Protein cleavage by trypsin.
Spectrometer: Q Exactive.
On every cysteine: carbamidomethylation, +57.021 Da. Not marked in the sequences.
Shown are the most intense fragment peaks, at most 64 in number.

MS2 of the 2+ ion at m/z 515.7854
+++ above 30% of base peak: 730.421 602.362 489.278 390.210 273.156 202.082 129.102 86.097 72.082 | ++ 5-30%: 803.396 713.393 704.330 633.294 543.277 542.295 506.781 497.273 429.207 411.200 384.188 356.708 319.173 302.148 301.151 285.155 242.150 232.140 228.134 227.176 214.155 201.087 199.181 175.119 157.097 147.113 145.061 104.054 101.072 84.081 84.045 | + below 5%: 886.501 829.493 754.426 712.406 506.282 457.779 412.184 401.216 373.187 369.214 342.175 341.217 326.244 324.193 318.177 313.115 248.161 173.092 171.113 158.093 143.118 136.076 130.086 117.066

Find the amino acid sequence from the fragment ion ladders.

The precursor at m/z 515.7854 with charge 2+ has a neutral mass of 1029.556 Da.

y series read C-terminus first; origin at water plus a proton (19.018):
y1 175.119: +156.101 = R
y2 232.140: +57.021 = G
y3 319.173: +87.033 = S
y4 390.210: +71.037 = A
y5 489.278: +99.068 = V
y6 602.362: +113.084 = L/I
y7 730.421: +128.059 = Q
y8 829.493: +99.072 = V
Mass difference, last y ion to MH+: 201.07 = perhaps N + S (order unknown)

b series, reading in from the N-terminus, initial value a proton (1.007):
b2 145.061: +144.054 = perhaps G + S (order unknown)
b3 202.082: +57.021 = G
b4 301.151: +99.069 = V
b5 429.207: +128.056 = Q
b6 542.295: +113.088 = L/I
b8 712.406: +170.111 = perhaps A + V, or G + L/I (order unknown)
Between the last b ion and the whole peptide (MH+ - H2O): 300.15 = a gap, not read here

So far the sequence reads {144.054}GVQLVASGR, with masses in place of the unread parts. L is written for L/I.

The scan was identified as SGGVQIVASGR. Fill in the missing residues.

144.054 Da is SG, whose residues add up to 144.053.
The whole peptide comes to 1029.557 Da, against 1029.556 measured.

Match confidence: 99%
Marked peaks:
- y7, 730.421
- y5, 489.278
- y6, 602.362
- b3, 202.082
- a4, 273.156
- immonium V, 72.082
- y4, 390.210
- GV-CO internal, 129.102
- immonium L/I, 86.097
- b4, 301.151
- y7-NH3, 713.393
- y7-H2O^2, 356.708
- y3, 319.173
- b5, 429.207
- VQ internal, 228.134
- b2, 145.061
- immonium Q, 101.072
- b6, 542.295
- y1, 175.119
- GVQ internal, 285.155
- GV internal, 157.097
- immonium Q-NH3, 84.045
- y2, 232.140
- y3-NH3, 302.148
- b5-H2O, 411.200
- QI-CO internal, 214.155
- p-H2O^2, 506.781
- QI internal, 242.150
- b8, 712.406
- VA-CO internal, 143.118
- b5-NH3, 412.184
- VA internal, 171.113
- a2, 117.066
- a5, 401.216
- VQI internal, 341.217
- GGVQ internal, 342.175
- y8, 829.493
- y4-NH3, 373.187
- y1-NH3, 158.093